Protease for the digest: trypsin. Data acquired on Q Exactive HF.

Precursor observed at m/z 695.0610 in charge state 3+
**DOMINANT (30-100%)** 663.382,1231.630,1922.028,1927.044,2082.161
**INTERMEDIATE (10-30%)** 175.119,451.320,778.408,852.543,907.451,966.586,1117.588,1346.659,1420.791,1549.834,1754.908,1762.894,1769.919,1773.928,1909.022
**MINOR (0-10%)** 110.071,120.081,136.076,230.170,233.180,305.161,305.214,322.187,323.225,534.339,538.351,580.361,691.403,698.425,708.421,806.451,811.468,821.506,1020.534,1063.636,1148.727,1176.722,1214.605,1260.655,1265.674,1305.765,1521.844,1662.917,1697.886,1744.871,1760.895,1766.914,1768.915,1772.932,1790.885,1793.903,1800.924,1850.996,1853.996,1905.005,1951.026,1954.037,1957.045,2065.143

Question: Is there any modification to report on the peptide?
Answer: Yes, it is modified: a TMTpro tag on the N-terminus and a TMTpro tag on K1.

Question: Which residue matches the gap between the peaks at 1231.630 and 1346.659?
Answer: The separation is 115.029, consistent with aspartate (D) at residue mass 115.027.

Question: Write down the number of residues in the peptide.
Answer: Residues: 12.

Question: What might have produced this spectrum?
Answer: (+304.21)-K(+304.21)DNPIEDELVFR - almost certain

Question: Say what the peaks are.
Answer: 1231.630 is y10, 663.382 is y5, 1117.588 is y9, 1549.834 is b8, 852.543 is b2, 966.586 is b3, 175.119 is y1, 907.451 is y7, 1420.791 is b7, 1346.659 is y11, 778.408 is y6, 534.339 is y4, 1662.917 is b9, 120.081 is imm(F), 1176.722 is b5, 1214.605 is y10-NH3, 305.214 is tag ion, 1063.636 is b4, 1020.534 is y8, 1148.727 is a5, 305.161 is y2-NH3, 322.187 is y2, 1521.844 is a8, 1305.765 is b6

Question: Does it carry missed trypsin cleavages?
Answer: Total missed: 1 (after K1).